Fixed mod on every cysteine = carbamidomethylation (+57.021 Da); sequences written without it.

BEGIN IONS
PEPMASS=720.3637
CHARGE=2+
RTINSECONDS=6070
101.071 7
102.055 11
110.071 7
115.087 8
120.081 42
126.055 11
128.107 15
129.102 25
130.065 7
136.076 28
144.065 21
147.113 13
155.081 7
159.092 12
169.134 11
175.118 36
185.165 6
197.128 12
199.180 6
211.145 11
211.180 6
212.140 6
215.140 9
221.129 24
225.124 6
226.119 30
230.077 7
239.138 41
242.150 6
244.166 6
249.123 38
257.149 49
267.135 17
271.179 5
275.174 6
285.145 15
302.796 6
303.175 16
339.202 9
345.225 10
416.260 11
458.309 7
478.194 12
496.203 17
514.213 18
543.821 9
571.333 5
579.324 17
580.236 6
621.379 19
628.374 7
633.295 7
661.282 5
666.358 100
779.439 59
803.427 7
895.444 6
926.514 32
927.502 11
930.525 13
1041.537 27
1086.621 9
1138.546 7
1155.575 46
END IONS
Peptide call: (ac)-ELNDFISYLQR
ID confidence: medium
Precursor neutral mass: 1438.713 Da
Identified fragments: 175.118 y1; 303.175 y2; 416.260 y3; 579.324 y4; 666.358 y5; 779.439 y6; 926.514 y7; 1041.537 y8; 1155.575 y9; 285.145 b2; 514.213 b4; 661.282 b5; 1138.546 y9-17; 267.135 b2-18; 496.203 b4-18; 144.065 a1; 257.149 a2; 230.077 ND internal; 242.150 LQ internal; 101.071 imm(Q); 102.055 imm(E); 120.081 imm(F); 136.076 imm(Y)

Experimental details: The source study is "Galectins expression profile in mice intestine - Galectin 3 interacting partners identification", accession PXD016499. The analysed material came from Mus musculus. Sample conditions: strain: C57BL/6; material: jejunum enterocytes. The enzyme used for digestion was trypsin. Fragmentation type: HCD.